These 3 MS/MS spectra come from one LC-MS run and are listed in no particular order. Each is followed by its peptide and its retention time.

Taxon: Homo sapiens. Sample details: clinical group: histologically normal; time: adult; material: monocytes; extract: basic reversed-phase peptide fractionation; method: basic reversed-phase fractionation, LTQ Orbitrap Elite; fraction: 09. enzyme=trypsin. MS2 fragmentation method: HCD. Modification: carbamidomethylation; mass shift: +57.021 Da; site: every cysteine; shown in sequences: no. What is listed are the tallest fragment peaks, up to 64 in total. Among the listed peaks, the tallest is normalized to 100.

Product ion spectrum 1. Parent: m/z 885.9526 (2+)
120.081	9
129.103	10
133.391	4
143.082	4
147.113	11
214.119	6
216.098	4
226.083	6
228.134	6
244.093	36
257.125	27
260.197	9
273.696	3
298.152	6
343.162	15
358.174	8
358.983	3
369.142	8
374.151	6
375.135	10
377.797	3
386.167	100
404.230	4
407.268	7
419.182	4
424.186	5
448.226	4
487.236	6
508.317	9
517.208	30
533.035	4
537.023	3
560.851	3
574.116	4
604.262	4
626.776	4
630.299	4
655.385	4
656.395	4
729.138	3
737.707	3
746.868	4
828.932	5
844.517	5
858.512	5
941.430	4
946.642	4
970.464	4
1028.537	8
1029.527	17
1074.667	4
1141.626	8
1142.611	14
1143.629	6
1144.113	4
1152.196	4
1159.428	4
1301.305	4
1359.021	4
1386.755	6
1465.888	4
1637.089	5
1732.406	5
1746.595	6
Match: (+43.01)-VNEMIIGGGMAFTFLK (99%)
What each peak is:
immonium F: 120.081
y1-H2O: 129.103
b1: 143.082
y1: 147.113
int NE-CO: 216.098
int NE-H2O: 226.083
int IGG: 228.134
int NE: 244.093
b2: 257.125
y2: 260.197
a3: 358.174
b3-NH3: 369.142
int NEM: 375.135
b3: 386.167
y3: 407.268
y4: 508.317
b4: 517.208
b5: 630.299
y5: 655.385
y10: 1028.537
y11: 1141.626
tR = 84.7 min

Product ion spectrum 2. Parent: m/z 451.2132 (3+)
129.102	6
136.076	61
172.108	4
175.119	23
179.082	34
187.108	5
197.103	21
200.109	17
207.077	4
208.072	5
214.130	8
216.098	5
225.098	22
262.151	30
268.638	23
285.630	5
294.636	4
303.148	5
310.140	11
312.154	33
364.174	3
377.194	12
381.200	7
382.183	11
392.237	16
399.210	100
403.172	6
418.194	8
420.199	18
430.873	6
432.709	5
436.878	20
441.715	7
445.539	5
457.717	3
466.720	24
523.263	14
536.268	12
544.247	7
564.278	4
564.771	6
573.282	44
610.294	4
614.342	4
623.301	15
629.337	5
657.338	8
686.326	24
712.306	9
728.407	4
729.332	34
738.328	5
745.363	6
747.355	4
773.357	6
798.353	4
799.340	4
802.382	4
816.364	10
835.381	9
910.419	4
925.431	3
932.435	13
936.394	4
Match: (+43.01)-YGRPPDSHHSR (99%)
What each peak is:
immonium Y: 136.076
y1: 175.119
a1: 179.082
int SH-CO: 197.103
y3++: 200.109
b1: 207.077
int GR: 214.130
int SH: 225.098
y2: 262.151
y4++: 268.638
y5-H2O++: 303.148
int PPD: 310.140
y5++: 312.154
y3-H2O: 381.200
y3-NH3: 382.183
y3: 399.210
b3-NH3: 403.172
y7++: 418.194
b3: 420.199
parent-NH3+++: 445.539
y8-H2O++: 457.717
y8++: 466.720
y4: 536.268
y10-H2O++: 564.278
y10-NH3++: 564.771
y10++: 573.282
y5: 623.301
b6-NH3: 712.306
b6: 729.332
y6: 738.328
b7-H2O: 798.353
b7-NH3: 799.340
b7: 816.364
y7: 835.381
y8: 932.435
b8-NH3: 936.394
tR = 10.7 min

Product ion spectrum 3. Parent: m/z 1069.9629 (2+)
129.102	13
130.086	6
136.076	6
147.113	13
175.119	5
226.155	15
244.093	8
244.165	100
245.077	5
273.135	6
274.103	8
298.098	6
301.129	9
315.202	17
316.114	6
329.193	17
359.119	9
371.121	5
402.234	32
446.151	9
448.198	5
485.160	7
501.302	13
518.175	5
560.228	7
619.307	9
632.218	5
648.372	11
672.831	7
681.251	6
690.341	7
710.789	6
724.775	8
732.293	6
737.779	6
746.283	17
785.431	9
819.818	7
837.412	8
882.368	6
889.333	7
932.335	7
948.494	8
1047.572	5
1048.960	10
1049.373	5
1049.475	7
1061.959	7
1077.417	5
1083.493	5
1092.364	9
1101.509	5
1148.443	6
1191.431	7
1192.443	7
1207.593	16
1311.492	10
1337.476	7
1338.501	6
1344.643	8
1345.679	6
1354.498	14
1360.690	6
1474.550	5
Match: (+43.01)-AEDSGEYHCVYHFVSAPK (99%)
What each peak is:
y1-H2O: 129.102
y1-NH3: 130.086
immonium Y: 136.076
y1: 147.113
y2-H2O: 226.155
b2: 244.093
y2: 244.165
int ED: 245.077
int YH-CO: 273.135
int SGE: 274.103
int HC: 298.098
int YH: 301.129
y3: 315.202
b3: 359.119
y4: 402.234
b4: 446.151
int YHF: 448.198
b5-H2O: 485.160
y5: 501.302
int YHCV: 560.228
b6: 632.218
y6: 648.372
y11++: 672.831
b12++: 746.283
y7: 785.431
b13++: 819.818
b8: 932.335
y8: 948.494
b9: 1092.364
b10: 1191.431
b10 isotope: 1192.443
y10: 1207.593
y11: 1344.643
b11: 1354.498
tR = 41.5 min